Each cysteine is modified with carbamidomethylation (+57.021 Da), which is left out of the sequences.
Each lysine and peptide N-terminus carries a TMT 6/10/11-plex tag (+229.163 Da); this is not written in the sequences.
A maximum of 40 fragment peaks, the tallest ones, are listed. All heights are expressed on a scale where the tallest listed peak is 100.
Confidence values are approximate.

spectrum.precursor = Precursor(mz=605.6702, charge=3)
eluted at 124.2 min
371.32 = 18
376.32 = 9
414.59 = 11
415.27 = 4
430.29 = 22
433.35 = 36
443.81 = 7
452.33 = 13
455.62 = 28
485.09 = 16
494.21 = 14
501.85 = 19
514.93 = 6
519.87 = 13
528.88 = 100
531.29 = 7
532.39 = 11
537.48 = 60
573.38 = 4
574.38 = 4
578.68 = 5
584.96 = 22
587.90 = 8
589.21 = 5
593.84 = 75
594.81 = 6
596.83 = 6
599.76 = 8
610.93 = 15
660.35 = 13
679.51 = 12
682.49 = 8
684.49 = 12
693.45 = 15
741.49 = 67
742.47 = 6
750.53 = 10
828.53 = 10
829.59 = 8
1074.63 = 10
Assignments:
y4 430.29
y5 531.29
y7 741.49
y7^2 371.32
y8 828.53
b5 682.49
b7^2 443.81
b9 1074.63
b12^2 693.45
b9-H2O^2 528.88
b12-H2O^2 684.49
b8^2 or y10^2 494.21
precursor-H2O^3 599.76
y7 M+1 742.47
Peptide: AIPNGFGTSPLTPSAR
Assignment confidence: fairly confident
Calculated monoisotopic mass: 1813.9889 Da
From protein: Nuclear distribution protein nudE-like 1 (NDEL1, Q9GZM8)
Protein positions: 234-249
Precursor neutral mass: 1813.989 Da
Residues the ladder does not order: A1-G5, F6-G7, P10-L11, P13-R16

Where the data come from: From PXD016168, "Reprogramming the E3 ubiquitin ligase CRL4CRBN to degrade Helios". Derived from Homo sapiens. Sample conditions: run type: fraction series; strain: Jurkat; material: cells; health: T-cell acute lymphoblastic leukemia cell line; time: 4 hours; tmt channels: vehicle (DMSO) x3, ALV1 1 µM, ALV2 1 µM; fraction: 13. Protease for the digest: trypsin. The measurements used Orbitrap Fusion Lumos as the mass spectrometer and CID for fragmentation. Expect fragment mass errors of up to 0.5 m/z.